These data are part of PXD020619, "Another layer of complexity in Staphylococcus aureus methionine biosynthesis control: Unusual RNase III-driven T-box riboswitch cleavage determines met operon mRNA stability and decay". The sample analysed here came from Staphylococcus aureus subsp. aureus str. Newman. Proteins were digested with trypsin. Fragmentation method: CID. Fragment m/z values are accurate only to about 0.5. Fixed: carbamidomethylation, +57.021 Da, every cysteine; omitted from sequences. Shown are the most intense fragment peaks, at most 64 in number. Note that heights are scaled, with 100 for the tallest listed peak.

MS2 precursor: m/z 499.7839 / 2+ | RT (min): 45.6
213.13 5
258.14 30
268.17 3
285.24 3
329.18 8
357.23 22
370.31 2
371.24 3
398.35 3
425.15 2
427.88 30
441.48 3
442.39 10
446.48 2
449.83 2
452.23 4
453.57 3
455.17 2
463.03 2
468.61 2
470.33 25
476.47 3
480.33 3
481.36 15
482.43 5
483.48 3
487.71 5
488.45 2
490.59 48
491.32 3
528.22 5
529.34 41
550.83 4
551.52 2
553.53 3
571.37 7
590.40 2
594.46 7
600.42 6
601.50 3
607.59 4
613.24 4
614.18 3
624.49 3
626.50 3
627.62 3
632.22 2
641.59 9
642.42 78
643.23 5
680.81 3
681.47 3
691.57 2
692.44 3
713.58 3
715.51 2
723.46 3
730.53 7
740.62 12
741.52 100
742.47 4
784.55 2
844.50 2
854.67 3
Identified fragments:
y5	529.34
y6	642.42
y7	741.52
y8^2+	427.88
b3	258.14
b4	357.23
b5	470.33
b6	571.37
b9	844.50
y7-18	723.46
b5-18	452.23
a4	329.18
a5	442.39
precursor-18^2+	490.59
y6 iso1	643.23
y7 iso1	742.47
Candidates:
1) SGIVLTDSAK[Label:13C(6)15N(2)]	very strong, 99%
Mods: a heavy SILAC label on K10 | Calculated mass: 997.5535 Da | Share of listed intensity explained: 70% | Cleavages seen: 6 of 9 | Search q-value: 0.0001 | From protein: Co-chaperonin GroES (groES, A6QIM8) | Species: Staphylococcus aureus